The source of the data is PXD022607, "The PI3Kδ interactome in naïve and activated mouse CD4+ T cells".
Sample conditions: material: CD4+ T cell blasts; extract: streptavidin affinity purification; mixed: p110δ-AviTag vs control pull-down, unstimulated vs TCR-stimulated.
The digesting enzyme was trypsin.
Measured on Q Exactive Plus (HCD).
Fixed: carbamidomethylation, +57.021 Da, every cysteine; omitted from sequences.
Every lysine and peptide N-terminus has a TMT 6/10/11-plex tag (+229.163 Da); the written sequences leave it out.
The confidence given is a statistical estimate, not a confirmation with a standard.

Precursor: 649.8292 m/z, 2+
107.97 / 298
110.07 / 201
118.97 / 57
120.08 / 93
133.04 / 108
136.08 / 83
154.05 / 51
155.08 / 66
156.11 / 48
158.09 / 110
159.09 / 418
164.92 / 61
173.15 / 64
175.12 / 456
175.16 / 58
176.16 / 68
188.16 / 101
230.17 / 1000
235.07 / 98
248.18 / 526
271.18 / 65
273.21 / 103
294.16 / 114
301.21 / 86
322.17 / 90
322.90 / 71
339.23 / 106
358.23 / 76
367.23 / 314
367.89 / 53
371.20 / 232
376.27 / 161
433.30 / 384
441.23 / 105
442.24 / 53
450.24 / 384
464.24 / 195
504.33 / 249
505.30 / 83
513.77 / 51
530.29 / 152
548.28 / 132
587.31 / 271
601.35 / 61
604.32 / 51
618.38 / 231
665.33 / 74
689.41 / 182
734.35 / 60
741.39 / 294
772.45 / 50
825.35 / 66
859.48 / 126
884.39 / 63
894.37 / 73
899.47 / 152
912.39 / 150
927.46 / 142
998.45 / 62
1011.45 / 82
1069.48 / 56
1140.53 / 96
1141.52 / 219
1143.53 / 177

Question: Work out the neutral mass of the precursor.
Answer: That works out to 1297.644 Da: (m/z − 1.00728) × 2.

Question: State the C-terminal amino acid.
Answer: Arginine (R)

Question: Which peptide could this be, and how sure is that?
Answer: AGFCCSVIR, 0.99

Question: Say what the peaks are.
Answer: 120.08 (immonium F) | 133.04 (immonium C(cam)) | 158.09 (y1-NH3) | 175.12 (y1) | 230.17 (cleaved tag) | 271.18 (y2-NH3) | 273.21 (a1) | 301.21 (b1) | 358.23 (b2) | 505.30 (b3) | 665.33 (b4) | 825.35 (b5) | 884.39 (a6) | 894.37 (b6-H2O) | 912.39 (b6) | 998.45 (y8) | 1011.45 (b7)

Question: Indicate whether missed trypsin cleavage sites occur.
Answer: None present.

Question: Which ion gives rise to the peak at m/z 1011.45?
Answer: The ion b7 accounts for m/z 1011.45: the first 7 residues (AGFCCSV), charge 1+.

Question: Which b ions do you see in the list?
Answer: b1, b2, b3, b4, b5, b6 and b7.

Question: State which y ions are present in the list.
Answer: y1 and y8.